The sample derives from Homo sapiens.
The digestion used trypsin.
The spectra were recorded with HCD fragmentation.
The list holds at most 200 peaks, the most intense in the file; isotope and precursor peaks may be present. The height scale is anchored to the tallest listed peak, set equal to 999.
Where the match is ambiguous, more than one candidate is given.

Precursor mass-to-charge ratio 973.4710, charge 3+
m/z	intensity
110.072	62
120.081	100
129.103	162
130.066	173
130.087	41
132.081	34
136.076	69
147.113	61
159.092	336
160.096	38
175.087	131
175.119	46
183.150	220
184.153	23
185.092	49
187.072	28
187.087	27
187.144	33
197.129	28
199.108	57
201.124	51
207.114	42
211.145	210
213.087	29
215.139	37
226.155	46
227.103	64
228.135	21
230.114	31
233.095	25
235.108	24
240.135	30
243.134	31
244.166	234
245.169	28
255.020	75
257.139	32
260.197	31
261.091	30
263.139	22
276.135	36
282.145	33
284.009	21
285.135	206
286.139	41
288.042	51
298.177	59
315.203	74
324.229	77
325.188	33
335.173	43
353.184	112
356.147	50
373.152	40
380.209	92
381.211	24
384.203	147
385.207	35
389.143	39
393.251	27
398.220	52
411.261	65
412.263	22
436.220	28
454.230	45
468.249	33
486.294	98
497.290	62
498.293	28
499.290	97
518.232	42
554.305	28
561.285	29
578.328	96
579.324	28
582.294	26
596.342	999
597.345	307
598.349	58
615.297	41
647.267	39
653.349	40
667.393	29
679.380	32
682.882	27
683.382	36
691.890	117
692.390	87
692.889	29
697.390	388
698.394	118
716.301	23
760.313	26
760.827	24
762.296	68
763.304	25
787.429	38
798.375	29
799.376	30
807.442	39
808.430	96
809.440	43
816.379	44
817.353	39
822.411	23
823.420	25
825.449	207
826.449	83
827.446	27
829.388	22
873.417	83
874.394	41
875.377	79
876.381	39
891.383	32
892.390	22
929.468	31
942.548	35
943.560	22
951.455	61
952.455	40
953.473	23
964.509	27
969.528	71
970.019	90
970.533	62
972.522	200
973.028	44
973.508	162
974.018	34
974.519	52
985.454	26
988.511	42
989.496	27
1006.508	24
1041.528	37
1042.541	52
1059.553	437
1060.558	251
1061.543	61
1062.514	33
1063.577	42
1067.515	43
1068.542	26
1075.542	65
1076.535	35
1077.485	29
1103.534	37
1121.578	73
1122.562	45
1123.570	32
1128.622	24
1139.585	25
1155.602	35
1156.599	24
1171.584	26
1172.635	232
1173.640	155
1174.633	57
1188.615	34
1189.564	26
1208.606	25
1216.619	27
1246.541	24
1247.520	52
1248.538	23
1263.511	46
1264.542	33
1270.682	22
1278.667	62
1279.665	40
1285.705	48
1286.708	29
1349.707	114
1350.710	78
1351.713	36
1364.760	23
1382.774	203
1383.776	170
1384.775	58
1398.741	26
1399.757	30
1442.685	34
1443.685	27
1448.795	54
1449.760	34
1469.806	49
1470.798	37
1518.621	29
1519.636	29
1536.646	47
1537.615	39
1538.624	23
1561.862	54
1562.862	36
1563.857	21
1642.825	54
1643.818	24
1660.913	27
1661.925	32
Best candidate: MEKEEDLWGEW(ox)SPILSFQTPPSAPK, tentative; MEKEEDLW(ox)GEWSPILSFQTPPSAPK, doubtful; M(ox)EKEEDLWGEWSPILSFQTPPSAPK, doubtful
Too few site-determining ions to place the modification firmly.
Protein match: Interleukin-27 receptor subunit alpha (IL27RA, Q6UWB1); Taxon: Homo sapiens; Observed mass: 2917.391 Da
Matched peaks, assuming the first:
| m/z | ion |
|---|---|
| 120.081 | imm F |
| 129.103 | y1-H2O |
| 130.087 | y1-NH3 |
| 147.113 | y1 |
| 159.092 | imm W |
| 160.096 | imm W M+1 |
| 183.150 | int. PI-CO |
| 184.153 | int. PI-CO M+1 |
| 185.092 | int. SP |
| 187.072 | int. GE |
| 199.108 | int. TP |
| 201.124 | int. LS |
| 207.114 | int. SF-CO |
| 211.145 | int. PI |
| 226.155 | y2-H2O |
| 230.114 | int. QT |
| 233.095 | a2 |
| 235.108 | int. SF |
| 244.166 | y2 |
| 245.169 | y2 M+1 |
| 261.091 | b2 |
| 276.135 | int. FQ |
| 282.145 | int. PPS |
| 298.177 | y3-NH3 |
| 315.203 | y3 |
| 324.229 | int. PIL |
| 353.184 | int. PPSA |
| 373.152 | int. WGE |
| 411.261 | int. SPIL |
| 412.263 | int. SPIL M+1 |
| 499.290 | y5 |
| 518.232 | b4 |
| 578.328 | y6-H2O |
| 596.342 | y6 |
| 597.345 | y6 M+1 |
| 598.349 | y6 M+2 |
| 647.267 | b5 |
| 679.380 | y7-H2O |
| 682.882 | y13-H2O(2+) |
| 683.382 | y13-NH3(2+) |
| 691.890 | y13(2+) |
| 692.390 | y13(2+) M+1 |
| 692.889 | y13(2+) M+2 |
| 697.390 | y7 |
| 698.394 | y7 M+1 |
| 716.301 | b11-H2O(2+) |
| 760.313 | b12-NH3(2+) |
| 762.296 | b6 |
| 763.304 | b6 M+1 |
| 807.442 | y8-H2O |
| 808.430 | y8-NH3 |
| 809.440 | y8-NH3 M+1 |
| 817.353 | b13(2+) |
| 825.449 | y8 |
| 826.449 | y8 M+1 |
| 827.446 | y8 M+2 |
| 875.377 | b7 |
| 876.381 | b7 M+1 |
| 929.468 | y17(2+) |
| 1041.528 | y10-H2O |
| 1059.553 | y10 |
| 1060.558 | y10 M+1 |
| 1155.602 | y11-NH3 |
| 1156.599 | y11-NH3 M+1 |
| 1172.635 | y11 |
| 1173.640 | y11 M+1 |
| 1174.633 | y11 M+2 |
| 1247.520 | b10 |
| 1285.705 | y12 |
| 1286.708 | y12 M+1 |
| 1364.760 | y13-H2O |
| 1382.774 | y13 |
| 1383.776 | y13 M+1 |
| 1384.775 | y13 M+2 |
| 1469.806 | y14 |
| 1470.798 | y14 M+1 |
| 1518.621 | b12-H2O |
| 1519.636 | b12-H2O M+1 |
| 1536.646 | b12 |